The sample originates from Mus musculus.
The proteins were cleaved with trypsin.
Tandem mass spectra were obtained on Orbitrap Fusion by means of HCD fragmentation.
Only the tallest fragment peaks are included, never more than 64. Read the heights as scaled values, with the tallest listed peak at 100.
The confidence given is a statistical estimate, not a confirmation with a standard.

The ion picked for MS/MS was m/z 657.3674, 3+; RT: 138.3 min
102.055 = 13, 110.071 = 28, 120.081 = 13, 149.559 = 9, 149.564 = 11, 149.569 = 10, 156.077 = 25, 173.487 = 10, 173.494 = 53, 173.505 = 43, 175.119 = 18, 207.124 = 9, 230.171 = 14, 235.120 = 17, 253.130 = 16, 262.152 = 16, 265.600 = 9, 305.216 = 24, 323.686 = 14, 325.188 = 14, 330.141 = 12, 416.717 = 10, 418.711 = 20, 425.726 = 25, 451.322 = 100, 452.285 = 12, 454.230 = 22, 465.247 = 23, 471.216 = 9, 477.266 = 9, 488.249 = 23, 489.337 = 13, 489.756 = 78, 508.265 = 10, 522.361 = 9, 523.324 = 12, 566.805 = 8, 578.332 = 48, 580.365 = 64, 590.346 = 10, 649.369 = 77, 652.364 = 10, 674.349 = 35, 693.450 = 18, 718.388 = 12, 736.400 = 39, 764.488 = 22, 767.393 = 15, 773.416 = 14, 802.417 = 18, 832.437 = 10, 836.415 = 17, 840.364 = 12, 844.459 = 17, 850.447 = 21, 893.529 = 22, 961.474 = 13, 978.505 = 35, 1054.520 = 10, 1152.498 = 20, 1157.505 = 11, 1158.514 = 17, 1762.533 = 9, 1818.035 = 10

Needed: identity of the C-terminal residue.
Lysine, K.

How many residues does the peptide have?
The peptide is 12 residues long.

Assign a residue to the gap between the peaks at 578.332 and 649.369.
Between the peaks lies a gap of 71.037, matching alanine (A), for which the residue mass is 71.037.

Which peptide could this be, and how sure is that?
{"[+304.2071]-C[+57.0215]IASNQVEALEK[+304.2071]": "almost certain, 99%"}

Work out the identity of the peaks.
451.322 → y1
580.365 → y2
693.450 → y3
764.488 → y4
893.529 → y5
465.247 → b1
578.332 → b2
649.369 → b3
736.400 → b4
850.447 → b5
978.505 → b6
652.364 → y9-H2O++
718.388 → b4-H2O
832.437 → b5-H2O
961.474 → b6-NH3
330.141 → internal SNQ
102.055 → immonium E
305.216 → intact tag
Likely interfering peptide: [+304.2071]-FAEDSAEAAVSVPESR, charge 3, m/z 657.00; its peaks: y1 175.119, y2 262.152, y4 488.249, b2 523.324, y6 674.349, b4 767.393, y7 773.416, y8 844.459